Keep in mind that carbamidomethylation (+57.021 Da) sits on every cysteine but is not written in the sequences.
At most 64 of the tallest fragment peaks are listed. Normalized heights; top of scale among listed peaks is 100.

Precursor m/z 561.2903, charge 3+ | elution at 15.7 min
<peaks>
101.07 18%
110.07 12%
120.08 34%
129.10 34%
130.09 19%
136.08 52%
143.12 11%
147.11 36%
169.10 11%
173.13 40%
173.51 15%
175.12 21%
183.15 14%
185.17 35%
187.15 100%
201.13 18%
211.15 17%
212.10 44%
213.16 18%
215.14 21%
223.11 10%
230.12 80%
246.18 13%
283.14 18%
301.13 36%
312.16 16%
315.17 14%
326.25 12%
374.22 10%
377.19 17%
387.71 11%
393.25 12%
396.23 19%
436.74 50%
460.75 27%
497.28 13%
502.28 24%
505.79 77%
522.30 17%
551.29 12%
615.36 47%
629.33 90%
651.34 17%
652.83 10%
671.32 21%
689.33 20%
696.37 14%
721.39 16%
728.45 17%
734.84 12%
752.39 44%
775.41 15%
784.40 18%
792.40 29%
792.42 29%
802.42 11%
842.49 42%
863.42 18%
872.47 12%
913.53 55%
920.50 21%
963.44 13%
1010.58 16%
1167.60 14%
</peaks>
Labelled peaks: {"187.15": "a2", "136.08": "immonium Y", "752.39": "y6", "147.11": "y1", "129.10": "y1-H2O", "120.08": "immonium F", "215.14": "b2", "671.32": "b6-H2O", "689.33": "b6", "130.09": "y1-NH3", "101.07": "immonium Q", "863.42": "y7-NH3", "784.40": "b7-H2O", "522.30": "y4", "651.34": "y5", "1167.60": "y10", "246.18": "y2", "393.25": "y3", "110.07": "immonium H", "802.42": "b7", "652.83": "y11^2"}
Candidate peptides: {"TIYHSSLQTEEFVK": "very high, 99%"}
Modified residues: none
Elemental formula: C76H116N18O25
Monoisotopic mass: 1680.8359 Da
Error: +7.8 ppm
Matched intensity: 33%
Bonds covered: 11 of 13
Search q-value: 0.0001
Source protein: Uncharacterized trans-sulfuration enzyme YHR112C (YHR112C, P38716)

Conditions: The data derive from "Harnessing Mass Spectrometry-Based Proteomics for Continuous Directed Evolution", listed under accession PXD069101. Material from Saccharomyces cerevisiae was analysed. Digestion of the proteins employed trypsin. The fragmentation method was HCD.